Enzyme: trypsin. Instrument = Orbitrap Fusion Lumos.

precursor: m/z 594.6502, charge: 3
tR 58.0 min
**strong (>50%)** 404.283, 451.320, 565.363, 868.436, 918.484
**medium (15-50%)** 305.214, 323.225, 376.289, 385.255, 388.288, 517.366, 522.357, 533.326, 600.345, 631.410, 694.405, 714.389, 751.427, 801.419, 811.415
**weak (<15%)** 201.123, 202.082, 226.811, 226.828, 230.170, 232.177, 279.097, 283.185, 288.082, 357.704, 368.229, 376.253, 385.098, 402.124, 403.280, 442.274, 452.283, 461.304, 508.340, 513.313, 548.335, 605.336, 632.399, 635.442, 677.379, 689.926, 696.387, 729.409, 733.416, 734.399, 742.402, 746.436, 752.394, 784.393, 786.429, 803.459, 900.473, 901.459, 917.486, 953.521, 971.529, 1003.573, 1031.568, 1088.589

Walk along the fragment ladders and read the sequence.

The precursor has m/z 594.6502 and charge 3+, which gives a neutral mass of 1780.929 Da.

The y series is read from the C-terminus and starts from water plus a proton (19.018):
y? 385.255: +366.237 = unidentified residues
y? 513.313: +128.058 = Q
y? 600.345: +87.032 = S
y? 714.389: +114.044 = N
y? 801.419: +87.030 = S
y? 971.529: +170.110 = a gap consistent with A + V, or G + L/I
The whole peptide (MH+) lies 810.41 above the last y ion, matching unidentified residues

b series | from N-terminus | start H+ (1.007):
b1 404.283: +403.276 = V with the terminal +304.21
b2 533.326: +129.043 = E
b3 696.387: +163.061 = Y
b4 811.415: +115.028 = D
b5 868.436: +57.021 = G

Across the two ladders, b 868.436 to the complement of y 801.419: 113.09 = L/I

From these steps alone: (+304.21)-VEYDGLSNSQ{366.237}. Mass does not tell L from I, so L stands for either.

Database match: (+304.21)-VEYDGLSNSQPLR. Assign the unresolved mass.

PLR weighs 366.238, for the gap of 366.237.
Whole peptide: calculated 1780.928 Da, measured 1780.929.

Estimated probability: 99%
Fragment assignments:
| m/z | ion |
|---|---|
| 404.28 | b1 |
| 868.44 | b5 |
| 801.42 | y7 |
| 533.33 | b2 |
| 385.26 | y3 |
| 305.21 | whole tag |
| 714.39 | y6 |
| 600.35 | y5 |
| 376.29 | a1 |
| 811.42 | b4 |
| 784.39 | y7-NH3 |
| 696.39 | b3 |
| 368.23 | y3-NH3 |
| 513.31 | y4 |
| 971.53 | y9 |
| 953.52 | y9-H2O |